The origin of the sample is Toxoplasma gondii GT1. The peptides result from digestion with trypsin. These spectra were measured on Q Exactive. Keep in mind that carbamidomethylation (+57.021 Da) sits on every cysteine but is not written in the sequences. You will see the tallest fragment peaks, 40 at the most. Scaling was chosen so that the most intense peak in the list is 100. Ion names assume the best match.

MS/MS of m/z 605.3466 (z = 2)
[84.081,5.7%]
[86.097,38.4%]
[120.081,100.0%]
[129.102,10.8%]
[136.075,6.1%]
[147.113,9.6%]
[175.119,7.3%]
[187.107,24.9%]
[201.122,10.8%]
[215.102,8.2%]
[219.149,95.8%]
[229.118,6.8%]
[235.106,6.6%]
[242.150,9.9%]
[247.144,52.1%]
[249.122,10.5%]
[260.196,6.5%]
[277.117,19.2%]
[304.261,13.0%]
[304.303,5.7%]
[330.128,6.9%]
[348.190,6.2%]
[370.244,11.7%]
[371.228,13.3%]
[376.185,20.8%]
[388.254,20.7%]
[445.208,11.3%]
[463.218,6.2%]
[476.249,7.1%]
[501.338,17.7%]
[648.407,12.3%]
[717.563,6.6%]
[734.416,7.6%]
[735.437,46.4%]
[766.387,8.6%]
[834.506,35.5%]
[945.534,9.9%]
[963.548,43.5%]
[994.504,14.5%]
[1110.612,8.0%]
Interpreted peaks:
120.081  imm F
219.149  a2+
247.144  b2+
735.437  y6+
963.548  y8+
86.097  imm L/I
834.506  y7+
187.107  int(VS)
376.185  b3+
388.254  y3+
277.117  int(FE)
501.338  y4+
371.228  y3-NH3+
648.407  y5+
370.244  y3-H2O+
201.122  int(EV-CO)
129.102  y1-H2O+
249.122  int(FE-CO)
945.534  y8-H2O+
242.150  int(IQ)
147.113  y1+
1110.612  y9+
476.249  int(SFIQ)
229.118  int(EV)
235.106  int(SF)
260.196  y2+
348.190  a3+
463.218  int(FEVS)
84.081  imm K-NH3
Best hit: VFEVSFIQLK [99%]
Formula: C59H92N12O15
Calculated mass: 1208.6805 Da
Share of listed intensity explained: 87%
Bond coverage: 9 of 9
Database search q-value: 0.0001
Species: Toxoplasma gondii
Observed mass: 1208.679 Da